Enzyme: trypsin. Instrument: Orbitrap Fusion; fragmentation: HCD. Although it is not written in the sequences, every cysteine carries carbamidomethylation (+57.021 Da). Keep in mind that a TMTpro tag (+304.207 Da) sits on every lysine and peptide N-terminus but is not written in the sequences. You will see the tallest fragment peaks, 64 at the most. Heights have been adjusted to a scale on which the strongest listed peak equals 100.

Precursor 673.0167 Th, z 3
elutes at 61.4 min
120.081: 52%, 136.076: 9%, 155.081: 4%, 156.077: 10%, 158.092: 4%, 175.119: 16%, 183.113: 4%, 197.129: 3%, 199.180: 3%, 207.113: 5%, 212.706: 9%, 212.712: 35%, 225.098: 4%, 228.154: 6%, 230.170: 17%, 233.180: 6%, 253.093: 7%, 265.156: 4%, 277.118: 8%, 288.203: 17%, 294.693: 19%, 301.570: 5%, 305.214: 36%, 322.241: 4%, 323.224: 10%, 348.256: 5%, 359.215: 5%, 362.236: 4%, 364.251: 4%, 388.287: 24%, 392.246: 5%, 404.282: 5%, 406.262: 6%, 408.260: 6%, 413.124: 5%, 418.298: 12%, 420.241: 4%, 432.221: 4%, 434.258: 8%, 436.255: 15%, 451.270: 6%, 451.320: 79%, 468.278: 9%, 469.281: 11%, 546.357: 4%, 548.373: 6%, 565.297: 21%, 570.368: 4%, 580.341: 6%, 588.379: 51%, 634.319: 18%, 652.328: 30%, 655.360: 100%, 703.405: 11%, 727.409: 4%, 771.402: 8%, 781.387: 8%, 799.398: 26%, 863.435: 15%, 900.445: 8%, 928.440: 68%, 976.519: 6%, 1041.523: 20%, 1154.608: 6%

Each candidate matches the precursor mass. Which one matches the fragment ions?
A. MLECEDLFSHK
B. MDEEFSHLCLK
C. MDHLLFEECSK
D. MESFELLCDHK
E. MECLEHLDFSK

D. In terms of matched b and y ions, the counts are 5 for A, 2 for B, 2 for C, 14 for D and 3 for E.

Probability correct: 0.99
Assigned peaks:
  120.081 imm(F)
  225.098 internal DH-CO
  253.093 internal DH
  277.118 internal FE
  294.693 y2++
  305.214 tag ion
  408.260 a1+
  413.124 internal CDH
  432.221 y4++
  436.255 b1+
  451.320 y1+
  565.297 b2+
  570.368 y2-H2O+
  588.379 y2+
  634.319 b3-H2O+
  652.328 b3+
  703.405 y3+
  771.402 a4+
  781.387 b4-H2O+
  799.398 b4+
  863.435 y4+
  900.445 a5+
  928.440 b5+
  976.519 y5+
  1041.523 b6+
  1154.608 b7+